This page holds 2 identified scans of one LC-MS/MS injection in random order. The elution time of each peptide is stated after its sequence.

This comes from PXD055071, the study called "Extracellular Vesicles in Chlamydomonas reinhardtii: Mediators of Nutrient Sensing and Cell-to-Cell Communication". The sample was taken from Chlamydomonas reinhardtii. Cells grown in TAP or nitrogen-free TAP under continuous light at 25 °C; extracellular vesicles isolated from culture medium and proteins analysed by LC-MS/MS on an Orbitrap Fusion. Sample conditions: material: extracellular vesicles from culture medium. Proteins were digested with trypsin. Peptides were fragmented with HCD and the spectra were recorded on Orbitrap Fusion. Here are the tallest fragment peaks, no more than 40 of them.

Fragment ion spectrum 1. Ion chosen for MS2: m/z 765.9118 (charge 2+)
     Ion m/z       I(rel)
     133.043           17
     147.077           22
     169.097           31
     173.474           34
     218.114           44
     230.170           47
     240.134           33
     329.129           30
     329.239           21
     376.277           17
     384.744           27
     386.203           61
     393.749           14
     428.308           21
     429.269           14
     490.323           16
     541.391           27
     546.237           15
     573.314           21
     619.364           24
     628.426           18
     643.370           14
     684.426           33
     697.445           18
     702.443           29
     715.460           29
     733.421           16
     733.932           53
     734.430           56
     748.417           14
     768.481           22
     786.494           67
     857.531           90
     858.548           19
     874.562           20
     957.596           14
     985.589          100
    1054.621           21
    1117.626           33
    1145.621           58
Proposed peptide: [+229.1629]-VVLSSAAQC[+57.0215]PAAQ (confidence 99%)
Fragment assignments: b8 (985.589), b7 (857.531), b6 (786.494), y4 (386.203), b9 (1145.621), whole tag (230.170), y2 (218.114), a9 (1117.626), internal PAA (240.134), internal PA (169.097), internal C[+57.0215]PA (329.129), b5 (715.460), b3 (541.391), y1 (147.077), b6-H2O (768.481), b1 (329.239), b2 (428.308), b5-H2O (697.445), b4 (628.426), C(cam) immonium (133.043), y5 (546.237), a8 (957.596)
Recorded at 18.6 min

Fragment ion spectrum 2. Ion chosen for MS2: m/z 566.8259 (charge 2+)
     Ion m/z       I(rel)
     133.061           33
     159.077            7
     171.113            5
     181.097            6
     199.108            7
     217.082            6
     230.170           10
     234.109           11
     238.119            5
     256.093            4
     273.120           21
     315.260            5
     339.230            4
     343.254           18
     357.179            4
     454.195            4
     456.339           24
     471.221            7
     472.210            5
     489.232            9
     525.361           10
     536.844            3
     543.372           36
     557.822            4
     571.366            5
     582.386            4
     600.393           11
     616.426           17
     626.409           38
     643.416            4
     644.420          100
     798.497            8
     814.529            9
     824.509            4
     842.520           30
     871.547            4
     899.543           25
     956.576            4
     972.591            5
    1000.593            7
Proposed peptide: [+229.1629]-LISTPTGTN (confidence 99%)
Fragment assignments: b4 (644.420), b4-H2O (626.409), b3 (543.372), y1 (133.061), b6 (842.520), b7 (899.543), b2 (456.339), y3-H2O (273.120), b1 (343.254), a4 (616.426), y2 (234.109), whole tag (230.170), b3-H2O (525.361), y5 (489.232), a6 (814.529), internal TG (159.077), internal TP (199.108), b8 (1000.593), y5-H2O (471.221), y2-NH3 (217.082), internal TP-H2O (181.097), a1 (315.260), internal TP-CO (171.113), y5-NH3 (472.210), a8 (972.591), b6-H2O (824.509), internal TPTG (357.179), a7 (871.547), precursor-H2O^2 (557.822)
Recorded at 17.8 min